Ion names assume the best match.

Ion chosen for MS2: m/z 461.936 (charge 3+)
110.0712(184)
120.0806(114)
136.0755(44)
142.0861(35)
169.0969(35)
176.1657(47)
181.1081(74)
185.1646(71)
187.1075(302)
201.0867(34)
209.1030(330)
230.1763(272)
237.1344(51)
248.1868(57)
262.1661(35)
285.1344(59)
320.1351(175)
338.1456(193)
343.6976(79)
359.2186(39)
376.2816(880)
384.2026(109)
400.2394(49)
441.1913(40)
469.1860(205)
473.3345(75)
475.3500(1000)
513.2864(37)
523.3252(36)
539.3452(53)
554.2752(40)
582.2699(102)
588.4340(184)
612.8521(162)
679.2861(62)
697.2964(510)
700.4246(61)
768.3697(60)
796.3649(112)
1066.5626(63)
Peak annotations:
110.0712 immonium H
181.1081 a2
201.0867 int. AE
209.1030 b2
320.1351 b3-H2O
338.1456 b3
441.1913 a4
469.1860 b4
554.2752 a5
582.2699 b5
679.2861 b6-H2O
697.2964 b6
768.3697 a7
796.3649 b7
Peptide matches:
- HAEMLDVIVK[TMT6plex] | almost certain
Modifications: a TMT 6/10/11-plex tag on K10 | Elemental formula: C59[13C]4H107N14[15N]O17S | Matched intensity: 35% | Bond coverage: 6 of 9 | Protein match: Trehalose-6-phosphate synthase (otsA, Q8XCE7) | Organism: Escherichia coli | Neutral mass: 1382.786 Da | Stretches of unproven order: H1-A2, I8-K10

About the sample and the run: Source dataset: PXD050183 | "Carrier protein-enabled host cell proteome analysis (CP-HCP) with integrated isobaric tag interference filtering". The analysed material came from Escherichia coli. Experimental condition: strain: DH5-alpha; material: cell lysate digest; medium: LB broth. enzyme=trypsin. Spectra were acquired by HCD fragmentation; the instrument was Orbitrap Fusion.